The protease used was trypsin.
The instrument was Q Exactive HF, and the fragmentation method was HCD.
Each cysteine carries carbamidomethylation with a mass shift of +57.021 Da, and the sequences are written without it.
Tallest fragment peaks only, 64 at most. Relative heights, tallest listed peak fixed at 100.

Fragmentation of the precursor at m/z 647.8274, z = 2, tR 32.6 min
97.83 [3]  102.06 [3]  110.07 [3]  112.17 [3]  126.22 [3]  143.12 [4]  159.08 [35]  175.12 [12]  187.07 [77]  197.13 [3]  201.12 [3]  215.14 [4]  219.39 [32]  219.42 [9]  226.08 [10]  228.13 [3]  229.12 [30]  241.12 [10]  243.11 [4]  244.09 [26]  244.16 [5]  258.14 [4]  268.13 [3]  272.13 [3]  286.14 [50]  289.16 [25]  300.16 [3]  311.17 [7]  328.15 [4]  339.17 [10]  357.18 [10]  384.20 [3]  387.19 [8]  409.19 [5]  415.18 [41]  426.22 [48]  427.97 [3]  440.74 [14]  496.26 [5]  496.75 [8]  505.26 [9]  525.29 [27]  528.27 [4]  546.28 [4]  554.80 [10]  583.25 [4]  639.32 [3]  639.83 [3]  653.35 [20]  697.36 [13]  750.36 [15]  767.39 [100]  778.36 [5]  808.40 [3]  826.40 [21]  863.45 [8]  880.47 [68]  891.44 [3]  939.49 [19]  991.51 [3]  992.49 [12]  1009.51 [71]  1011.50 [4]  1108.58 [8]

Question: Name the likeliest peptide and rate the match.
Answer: {"DAVEINQVHNR": "almost certain"}

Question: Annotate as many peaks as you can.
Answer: y6 767.39; b2 187.07; y8 1009.51; y7 880.47; b3 286.14; y3 426.22; b4 415.18; a2 159.08; int. VE 229.12; y4 525.29; y2 289.16; y5 653.35; y6-NH3 750.36; y7++ 440.74; y8-NH3 992.49; y1 175.12; y9++ 554.80; int. EIN-H2O 339.17; int. EIN 357.18; y8++ 505.26; y8-NH3++ 496.75; y9 1108.58; y7-NH3 863.45; a4 387.19; y3-NH3 409.19; y8-H2O++ 496.26; b5 528.27; y9-NH3++ 546.28; int. NQ 243.11; a3 258.14; int. VE-CO 201.12; immonium H 110.07; y2-NH3 272.13; y8-H2O 991.51; int. IN 228.13; y6++ 384.20; precursor-NH3++ 639.32; b3-H2O 268.13; immonium E 102.06; int. AVE 300.16

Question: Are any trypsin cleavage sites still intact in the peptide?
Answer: None were missed.

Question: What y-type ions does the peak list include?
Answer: y1, y2, y3, y4, y5, y6, y7, y8 and y9.

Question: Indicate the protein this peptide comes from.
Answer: Ryanodine receptor (RyR, Q24498), residues 1918 to 1928.

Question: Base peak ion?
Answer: It is y6 at m/z 767.39: the last 6 residues (NQVHNR), charge 1+.